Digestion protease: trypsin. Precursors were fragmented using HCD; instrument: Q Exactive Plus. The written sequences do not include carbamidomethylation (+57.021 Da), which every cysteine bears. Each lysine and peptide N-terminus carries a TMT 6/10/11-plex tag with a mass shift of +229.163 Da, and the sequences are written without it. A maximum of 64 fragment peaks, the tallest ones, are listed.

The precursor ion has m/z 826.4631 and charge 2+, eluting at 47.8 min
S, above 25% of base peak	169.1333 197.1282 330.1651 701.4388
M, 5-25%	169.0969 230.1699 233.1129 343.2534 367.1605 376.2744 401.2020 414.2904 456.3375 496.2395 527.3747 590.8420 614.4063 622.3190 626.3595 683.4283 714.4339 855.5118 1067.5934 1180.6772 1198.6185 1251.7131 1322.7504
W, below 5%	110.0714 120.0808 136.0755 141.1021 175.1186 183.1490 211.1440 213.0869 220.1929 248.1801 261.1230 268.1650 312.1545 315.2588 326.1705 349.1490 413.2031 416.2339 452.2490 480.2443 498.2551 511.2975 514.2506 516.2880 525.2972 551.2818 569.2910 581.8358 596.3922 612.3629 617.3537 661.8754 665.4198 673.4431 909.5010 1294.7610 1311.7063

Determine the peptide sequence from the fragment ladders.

The neutral mass of the precursor (m/z 826.4631, 2+) is 1650.912 Da.

y-ion ladder, read starting at the C-terminus, from H2O plus a proton (19.018):
y2 233.1129: +214.0951 = a gap that fits D + V (order open)
y3 330.1651: +97.0522 = P
y4 401.2020: +71.0369 = A
Going from the last y ion to the whole peptide (MH+): 1250.72 = residues left unassigned

b series read N-terminus first; origin at a proton (1.007):
b1 343.2534: +342.2461 = L/I with the terminal +229.16
b2 414.2904: +71.0370 = A
b3 527.3747: +113.0843 = L/I
b4 614.4063: +87.0316 = S
b5 701.4388: +87.0325 = S
b7 855.5118: +154.0730 = a gap that fits G + P (order open)
b9 1067.5934: +212.0816 = a gap that fits D + P (order open)
b10 1180.6772: +113.0838 = L/I
b11 1251.7131: +71.0359 = A
b12 1322.7504: +71.0373 = A
Delta (MH+ - H2O - last b): 311.16 = residues left unassigned

Partial sequence: LALSS[154.0730][212.0816]LAAP[214.0951]. Leu and Ile weigh the same, so both are written L.

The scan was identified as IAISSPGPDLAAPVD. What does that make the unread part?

154.0730 Da is PG, whose residues add up to 154.074.
212.0816 Da is PD, whose residues add up to 212.080.
214.0951 Da is VD, whose residues add up to 214.095.
Whole peptide: calculated 1650.903 Da, measured 1650.912.

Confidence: almost certain, 99%
Assigned peaks:
| m/z | ion |
|---|---|
| 141.1021 | int(AP-CO) |
| 169.0969 | int(AP) |
| 169.1333 | int(PV-CO) |
| 197.1282 | int(PV) |
| 213.0869 | int(PD) |
| 230.1699 | whole tag |
| 233.1129 | y2 |
| 268.1650 | int(APV) |
| 312.1545 | y3-H2O |
| 315.2588 | a1 |
| 326.1705 | int(PDL) |
| 330.1651 | y3 |
| 343.2534 | b1 |
| 367.1605 | int(PGPD) |
| 401.2020 | y4 |
| 414.2904 | b2 |
| 480.2443 | int(PGPDL) |
| 527.3747 | b3 |
| 551.2818 | int(PGPDLA) |
| 596.3922 | b4-H2O |
| 614.4063 | b4 |
| 673.4431 | a5 |
| 683.4283 | b5-H2O |
| 701.4388 | b5 |
| 855.5118 | b7 |
| 1067.5934 | b9 |
| 1180.6772 | b10 |
| 1251.7131 | b11 |
| 1294.7610 | a12 |
| 1322.7504 | b12 |